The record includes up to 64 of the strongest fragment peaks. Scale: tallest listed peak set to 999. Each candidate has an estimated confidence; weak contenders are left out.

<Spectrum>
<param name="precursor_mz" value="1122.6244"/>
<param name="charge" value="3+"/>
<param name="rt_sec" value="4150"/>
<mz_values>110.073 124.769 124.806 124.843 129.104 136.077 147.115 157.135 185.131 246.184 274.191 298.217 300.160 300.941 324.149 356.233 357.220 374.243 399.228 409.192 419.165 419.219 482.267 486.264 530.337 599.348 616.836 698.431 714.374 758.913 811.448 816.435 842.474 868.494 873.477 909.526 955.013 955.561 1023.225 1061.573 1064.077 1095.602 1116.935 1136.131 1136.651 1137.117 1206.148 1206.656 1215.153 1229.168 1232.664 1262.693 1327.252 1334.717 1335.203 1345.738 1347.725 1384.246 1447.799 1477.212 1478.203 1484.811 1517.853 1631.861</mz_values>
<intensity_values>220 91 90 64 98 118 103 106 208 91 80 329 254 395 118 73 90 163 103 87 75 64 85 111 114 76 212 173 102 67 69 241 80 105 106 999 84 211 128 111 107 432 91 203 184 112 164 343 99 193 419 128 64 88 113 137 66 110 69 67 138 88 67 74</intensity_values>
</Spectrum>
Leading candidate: ALDVSLDKLGLDYLDLYLIHWPNPAGVQVK 99%
Calculated monoisotopic mass: 3364.8071 Da
Error: +13.1 ppm
Intensity explained: 68%
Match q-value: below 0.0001
Protein's organism: Leuconostoc gelidum
Observed mass: 3364.851 Da
Residues the ladder does not order: A1-L2, G10-L14, Y17-L18, P22-N23, P24-A25, G26-V27
Fragment assignments: 909.526 (y9) | 1095.602 (y10) | 1232.664 (y11) | 1206.656 (y21²⁺ M+1) | 300.160 (b3) | 816.435 (b15²⁺) | 110.073 (imm. H) | 616.836 (y11²⁺) | 955.561 (b9) | 185.131 (b2) | 1136.131 (b20²⁺) | 1229.168 (b21²⁺) | 698.431 (y7) | 1206.148 (y21²⁺) | 374.243 (y3) | 1345.738 (y12) | 1262.693 (y22²⁺) | 136.077 (imm. Y) | 324.149 (internal HW) | 530.337 (y5) | 486.264 (b5) | 1384.246 (y24²⁺) | 157.135 (a2) | 147.115 (y1) | 399.228 (b4) | 714.374 (b7) | 129.104 (y1-H2O) | 1116.935 (prec-NH3³⁺) | 246.184 (y2) | 357.220 (y3-NH3) | 1334.717 (b23²⁺) | 842.474 (b8) | 599.348 (b6) | 1631.861 (b15) | 356.233 (y3-H2O) | 811.448 (y14²⁺) | 758.913 (b14²⁺)

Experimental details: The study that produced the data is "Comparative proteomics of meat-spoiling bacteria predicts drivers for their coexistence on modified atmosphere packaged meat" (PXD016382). The sample: material: bacterial cells; medium: meat simulation medium; time: exponential growth phase. The protease used was trypsin. Which instrument and fragmentation? Q Exactive HF-X and HCD.